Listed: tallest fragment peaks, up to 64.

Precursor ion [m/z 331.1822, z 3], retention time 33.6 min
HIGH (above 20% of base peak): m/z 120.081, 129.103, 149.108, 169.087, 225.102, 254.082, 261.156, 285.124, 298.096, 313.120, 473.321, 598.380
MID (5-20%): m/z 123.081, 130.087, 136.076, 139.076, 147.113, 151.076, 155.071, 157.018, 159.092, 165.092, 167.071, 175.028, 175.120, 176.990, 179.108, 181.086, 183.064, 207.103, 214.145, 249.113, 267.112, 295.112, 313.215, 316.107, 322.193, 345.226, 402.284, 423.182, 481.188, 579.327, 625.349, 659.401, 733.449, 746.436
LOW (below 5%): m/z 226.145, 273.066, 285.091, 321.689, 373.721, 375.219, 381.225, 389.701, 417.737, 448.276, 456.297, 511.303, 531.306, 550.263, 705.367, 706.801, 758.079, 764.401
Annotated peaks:
147.113  y1+
402.284  y3+
473.321  y4+
659.401  y5+
746.436  y6+
373.721  y6++
129.103  y1-H2O+
130.087  y1-NH3+
456.297  y4-NH3+
321.689  y5-NH3++
159.092  W immonium
First choice: SASSWAVRK 90%
Modifications: none; Error: +0.1 ppm; Explained intensity: 17%; Bond coverage: 5 of 8; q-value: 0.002; From protein: Protein SCAF11 (SCAF11, Q99590); Protein's organism: Homo sapiens; Measured neutral mass: 990.525 Da

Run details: The biological material was derived from Homo sapiens. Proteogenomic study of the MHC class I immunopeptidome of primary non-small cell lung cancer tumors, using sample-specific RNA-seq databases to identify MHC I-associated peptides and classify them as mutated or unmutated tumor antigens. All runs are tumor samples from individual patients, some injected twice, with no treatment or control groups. Sample conditions: material: lung tumor tissue; clinical group: non-small cell lung carcinoma; extract: MHC class I immunoprecipitation (W6/32), eluted peptides. Digestion: none; peptides measured without protease treatment. Data acquired on orbitrap.